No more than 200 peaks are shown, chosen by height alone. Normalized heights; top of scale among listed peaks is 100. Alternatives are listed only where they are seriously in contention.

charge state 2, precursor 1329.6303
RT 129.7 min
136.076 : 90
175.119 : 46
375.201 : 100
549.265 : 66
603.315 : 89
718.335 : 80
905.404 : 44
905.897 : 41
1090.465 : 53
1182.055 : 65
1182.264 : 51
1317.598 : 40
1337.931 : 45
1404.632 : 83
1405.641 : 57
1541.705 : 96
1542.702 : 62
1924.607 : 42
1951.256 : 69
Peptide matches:
1) SLYNALQDVLHSVQGEADDLDEAR, 0.90
Elemental formula: C112H176N32O43
Calculated mass: 2657.2569 Da
Mass error: -4.1 ppm
Backbone bonds with an ion: 9 of 23
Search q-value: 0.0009
Measured neutral mass: 2657.246 Da
Cleavage: one end was not made by the enzyme
Residues the ladder does not order: S1-A5, L6-L10, V13-Q14, G15-D18, L20-D21, E22-A23
Ions assigned: imm Y 136.076, y1 175.119, y3 375.201, b5 549.265, y5 603.315, y6 718.335, y10 1090.465, y12 1317.598, y13 1404.632, y13 M+1 1405.641, y14 1541.705, y14 M+1 1542.702

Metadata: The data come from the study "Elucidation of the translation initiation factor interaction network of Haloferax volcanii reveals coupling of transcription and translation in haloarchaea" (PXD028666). Sample: Haloferax volcanii. Sample conditions: material: cytoplasmic extract, nickel affinity eluate; extract: His6-tag co-affinity isolation, tryptic digest. Proteins were cut into peptides with trypsin. Acquired on LTQ Orbitrap Velos with HCD.